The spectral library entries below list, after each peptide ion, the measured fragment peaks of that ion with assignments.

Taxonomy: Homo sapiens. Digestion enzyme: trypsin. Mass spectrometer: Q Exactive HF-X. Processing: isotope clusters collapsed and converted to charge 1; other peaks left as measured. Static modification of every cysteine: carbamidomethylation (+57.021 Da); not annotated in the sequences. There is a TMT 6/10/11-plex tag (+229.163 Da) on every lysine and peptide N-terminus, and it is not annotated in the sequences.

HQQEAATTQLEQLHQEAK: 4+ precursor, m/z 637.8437
101.071 Th / 321 = imm. Q
110.072 Th / 505 = imm. H
136.076 Th / 196
157.098 Th / 263
173.150 Th / 186
175.119 Th / 504
176.160 Th / 143
185.093 Th / 242
230.078 Th / 141
230.171 Th / 1000 = cleaved tag
233.129 Th / 166
248.148 Th / 195 = b_2++
261.124 Th / 173
274.188 Th / 494
330.235 Th / 275
367.230 Th / 446 = b_1
376.277 Th / 279 = y_1
390.167 Th / 301
428.235 Th / 800
447.314 Th / 232 = y_2
482.310 Th / 220
495.289 Th / 293 = b_2
499.273 Th / 596
512.315 Th / 362
576.357 Th / 218 = y_3
582.310 Th / 466
595.353 Th / 231 = a_3
600.321 Th / 540
623.348 Th / 528 = b_3
663.348 Th / 627
671.358 Th / 287
704.416 Th / 205 = y_4
735.361 Th / 140 = b_4-NH3
752.390 Th / 586 = b_4
823.427 Th / 309 = b_5
841.476 Th / 258 = y_5
847.433 Th / 307
848.436 Th / 746
900.428 Th / 225
901.431 Th / 521
Confidence: 99%

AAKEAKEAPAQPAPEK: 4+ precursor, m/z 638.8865
112.087 Th / 72
141.103 Th / 69
155.126 Th / 69
158.093 Th / 83
173.150 Th / 77
175.119 Th / 242
186.153 Th / 81
188.160 Th / 96
230.171 Th / 1000 = cleaved tag
273.213 Th / 135 = a_1
301.208 Th / 235 = b_1
338.183 Th / 64
344.250 Th / 61 = a_2
372.245 Th / 242 = b_2
376.277 Th / 245 = y_1
460.227 Th / 448
471.314 Th / 165
505.319 Th / 109 = y_2
542.351 Th / 149
602.373 Th / 386 = y_3
613.389 Th / 95
696.426 Th / 70
1103.632 Th / 63
1120.652 Th / 197
1122.656 Th / 152
1260.753 Th / 138
1277.781 Th / 662
1415.888 Th / 242 = b_7
1456.860 Th / 69
1459.931 Th / 104
1486.924 Th / 142 = b_8
1584.983 Th / 60
1628.026 Th / 99
1655.015 Th / 97 = b_10
1673.041 Th / 96
1756.081 Th / 102
1758.952 Th / 160
1761.959 Th / 69
1784.077 Th / 124
1916.075 Th / 174
Confidence: 99%